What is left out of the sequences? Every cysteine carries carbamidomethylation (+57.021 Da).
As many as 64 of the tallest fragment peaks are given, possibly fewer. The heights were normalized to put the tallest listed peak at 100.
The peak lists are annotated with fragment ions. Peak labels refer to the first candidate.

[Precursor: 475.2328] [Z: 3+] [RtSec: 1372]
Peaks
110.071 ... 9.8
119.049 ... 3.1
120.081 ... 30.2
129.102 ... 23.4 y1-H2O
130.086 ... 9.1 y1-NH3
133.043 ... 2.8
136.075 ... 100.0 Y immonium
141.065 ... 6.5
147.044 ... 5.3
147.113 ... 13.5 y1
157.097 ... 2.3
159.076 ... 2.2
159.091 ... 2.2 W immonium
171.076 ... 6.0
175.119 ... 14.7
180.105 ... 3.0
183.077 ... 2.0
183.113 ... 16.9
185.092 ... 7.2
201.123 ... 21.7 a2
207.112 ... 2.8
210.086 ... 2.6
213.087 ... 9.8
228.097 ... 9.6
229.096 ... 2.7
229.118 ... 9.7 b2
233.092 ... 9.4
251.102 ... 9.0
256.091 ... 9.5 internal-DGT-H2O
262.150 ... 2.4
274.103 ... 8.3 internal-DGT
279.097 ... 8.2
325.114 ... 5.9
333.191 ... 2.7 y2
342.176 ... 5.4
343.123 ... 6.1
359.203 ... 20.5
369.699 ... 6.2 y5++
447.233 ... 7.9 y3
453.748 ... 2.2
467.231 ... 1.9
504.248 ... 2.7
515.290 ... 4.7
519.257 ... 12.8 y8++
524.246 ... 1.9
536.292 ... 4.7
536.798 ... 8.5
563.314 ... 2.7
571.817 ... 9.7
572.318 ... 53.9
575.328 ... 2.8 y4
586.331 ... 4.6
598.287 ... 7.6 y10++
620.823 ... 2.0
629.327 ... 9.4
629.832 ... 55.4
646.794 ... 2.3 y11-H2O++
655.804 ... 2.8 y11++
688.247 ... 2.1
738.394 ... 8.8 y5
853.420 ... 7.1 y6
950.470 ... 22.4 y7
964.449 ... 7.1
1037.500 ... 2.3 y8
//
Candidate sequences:
1. LDGTSPDYKNWK - 99%
Modifications: none
Chemical formula: C64H94N16O21
Monoisotopic mass: 1422.6779 Da
Mass error: -1.0 ppm
Matched intensity: 43%
Bond coverage: 10 of 11
Protein: Collectin-12 (COLEC12, Q5KU26)
Protein's organism: Homo sapiens
Observed mass: 1422.677 Da
Residues the ladder does not order: G3-T4

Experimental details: Taxon: Homo sapiens. Recorded for this sample: material: urine; clinical group: healthy; extract: protein fraction (ultrafiltration retentate, digested); fraction: fraction 6; method: LC-MS/MS, Q Exactive. The technique used to fragment the peptides was HCD.